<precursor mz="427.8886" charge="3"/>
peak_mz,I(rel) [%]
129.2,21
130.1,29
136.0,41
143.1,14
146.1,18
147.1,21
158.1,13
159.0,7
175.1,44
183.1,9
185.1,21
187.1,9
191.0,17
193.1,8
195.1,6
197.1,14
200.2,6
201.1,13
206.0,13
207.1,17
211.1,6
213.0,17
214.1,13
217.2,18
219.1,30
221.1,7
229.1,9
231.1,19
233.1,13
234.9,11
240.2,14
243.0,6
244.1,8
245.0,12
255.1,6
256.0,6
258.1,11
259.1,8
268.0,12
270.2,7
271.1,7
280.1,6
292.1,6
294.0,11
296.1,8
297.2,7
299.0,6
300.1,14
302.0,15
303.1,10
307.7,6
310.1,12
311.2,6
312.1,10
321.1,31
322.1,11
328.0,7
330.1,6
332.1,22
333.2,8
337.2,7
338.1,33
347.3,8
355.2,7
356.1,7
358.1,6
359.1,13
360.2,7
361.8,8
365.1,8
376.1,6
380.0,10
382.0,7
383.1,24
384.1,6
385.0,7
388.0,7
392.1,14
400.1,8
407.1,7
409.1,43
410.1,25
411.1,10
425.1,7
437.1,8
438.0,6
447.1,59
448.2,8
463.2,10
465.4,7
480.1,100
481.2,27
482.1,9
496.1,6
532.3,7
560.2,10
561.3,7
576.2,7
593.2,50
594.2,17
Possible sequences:
* M[+15.9949]ALDIEIAAYR | almost certain, 99%
PTMs: oxidation on M1; Elemental formula: C56H92N14O18S; Share of listed intensity explained: 37%; Cleavages seen: 8 of 10; Order taken from the database: M1-L3
Matched peaks:
175.1  y1
338.1  y2
409.1  y3
480.1  y4
593.2  y5
332.1  b3
447.1  b4
560.2  b5
437.1  b8²⁺
321.1  y2-NH3
463.2  y4-NH3
191.0  a2
136.0  immonium Y
448.2  b4+i
481.2  y4+i
594.2  y5+i

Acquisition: Taxonomy: Rattus norvegicus. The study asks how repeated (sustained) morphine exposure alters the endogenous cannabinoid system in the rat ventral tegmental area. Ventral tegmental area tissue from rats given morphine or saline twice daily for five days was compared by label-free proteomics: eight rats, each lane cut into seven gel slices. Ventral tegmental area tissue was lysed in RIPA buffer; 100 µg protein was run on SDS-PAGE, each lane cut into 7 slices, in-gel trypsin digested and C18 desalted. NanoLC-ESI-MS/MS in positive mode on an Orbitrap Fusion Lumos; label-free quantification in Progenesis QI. Recorded for this sample: strain: Sprague Dawley; material: ventral tegmental area tissue; extract: RIPA lysate, SDS-PAGE in-gel trypsin digest. The mass spectrometer used for acquisition was Orbitrap Fusion Lumos. Fragments were measured at unit resolution, so match them within 0.5 m/z.